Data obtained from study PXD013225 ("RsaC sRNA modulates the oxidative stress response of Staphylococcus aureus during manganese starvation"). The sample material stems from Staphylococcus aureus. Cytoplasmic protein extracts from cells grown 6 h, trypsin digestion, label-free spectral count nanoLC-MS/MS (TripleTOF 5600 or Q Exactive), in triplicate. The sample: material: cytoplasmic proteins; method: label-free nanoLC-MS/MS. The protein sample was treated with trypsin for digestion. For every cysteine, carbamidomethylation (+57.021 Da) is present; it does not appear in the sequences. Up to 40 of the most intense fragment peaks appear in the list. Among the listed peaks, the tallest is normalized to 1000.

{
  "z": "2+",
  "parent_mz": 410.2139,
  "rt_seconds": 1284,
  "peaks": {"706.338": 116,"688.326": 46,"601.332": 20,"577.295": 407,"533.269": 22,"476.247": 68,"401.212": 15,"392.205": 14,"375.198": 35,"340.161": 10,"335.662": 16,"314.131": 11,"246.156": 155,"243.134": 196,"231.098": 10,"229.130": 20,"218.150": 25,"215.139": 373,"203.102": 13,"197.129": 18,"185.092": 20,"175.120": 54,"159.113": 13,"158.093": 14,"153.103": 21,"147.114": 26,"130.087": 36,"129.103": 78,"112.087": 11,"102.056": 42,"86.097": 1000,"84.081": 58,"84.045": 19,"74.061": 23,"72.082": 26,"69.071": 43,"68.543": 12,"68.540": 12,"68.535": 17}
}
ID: IETTEAR
How sure: near certain
Modified residues: none; Chemical formula: C33H58N10O14; Explained intensity: 85%; Precursor neutral mass: 818.413 Da
Fragment assignments: Imm-T (74.061), Imm-E-H2O (84.045), Imm-L/I (86.097), Imm-E (102.056), Imm-R-NH3 (112.087), y1-NH3 (158.093), y1 (175.120), int(TT-H2O) (185.092), int(TT) (203.102), a2 (215.139), y2-NH3 (229.130), int(ET) (231.098), b2 (243.134), y2 (246.156), y3 (375.198), prec-H2O^2 (401.212), y4 (476.247), y5 (577.295), y6-H2O (688.326), y6 (706.338)